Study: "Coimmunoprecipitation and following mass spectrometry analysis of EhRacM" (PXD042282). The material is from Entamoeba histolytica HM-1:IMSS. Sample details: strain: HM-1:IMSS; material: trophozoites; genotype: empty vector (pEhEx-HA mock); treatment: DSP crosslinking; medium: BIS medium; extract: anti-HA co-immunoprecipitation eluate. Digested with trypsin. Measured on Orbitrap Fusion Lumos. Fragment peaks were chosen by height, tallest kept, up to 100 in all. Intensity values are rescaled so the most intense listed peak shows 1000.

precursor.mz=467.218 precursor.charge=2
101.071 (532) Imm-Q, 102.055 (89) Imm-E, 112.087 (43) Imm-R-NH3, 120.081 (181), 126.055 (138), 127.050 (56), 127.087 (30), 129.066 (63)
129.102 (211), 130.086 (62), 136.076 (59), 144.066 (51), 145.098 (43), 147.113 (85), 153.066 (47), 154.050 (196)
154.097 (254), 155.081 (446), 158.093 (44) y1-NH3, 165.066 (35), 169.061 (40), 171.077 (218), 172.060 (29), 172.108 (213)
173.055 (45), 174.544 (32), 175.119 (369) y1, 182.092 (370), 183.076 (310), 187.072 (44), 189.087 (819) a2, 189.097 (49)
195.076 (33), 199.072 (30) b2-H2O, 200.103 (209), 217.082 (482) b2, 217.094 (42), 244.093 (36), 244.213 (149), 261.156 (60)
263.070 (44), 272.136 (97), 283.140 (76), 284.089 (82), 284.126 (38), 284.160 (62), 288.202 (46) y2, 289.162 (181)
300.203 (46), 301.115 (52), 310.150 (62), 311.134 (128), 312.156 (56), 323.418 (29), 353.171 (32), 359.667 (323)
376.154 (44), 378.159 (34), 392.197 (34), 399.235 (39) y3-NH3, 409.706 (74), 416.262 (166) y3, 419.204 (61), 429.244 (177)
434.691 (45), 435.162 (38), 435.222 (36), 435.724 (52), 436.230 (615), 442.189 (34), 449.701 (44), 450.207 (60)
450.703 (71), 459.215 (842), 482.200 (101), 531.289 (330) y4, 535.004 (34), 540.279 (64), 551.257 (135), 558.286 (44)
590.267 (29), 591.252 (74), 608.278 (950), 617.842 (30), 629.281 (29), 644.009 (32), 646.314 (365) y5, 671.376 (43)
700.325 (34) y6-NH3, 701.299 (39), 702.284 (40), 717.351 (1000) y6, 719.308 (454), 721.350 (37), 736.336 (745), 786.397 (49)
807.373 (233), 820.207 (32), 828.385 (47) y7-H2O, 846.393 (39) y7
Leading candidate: SEADDQIR
Confidence in the match: very strong, 99%
Modified residues: none
Calculated mass: 932.4199 Da
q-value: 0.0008
Residues the ladder does not order: none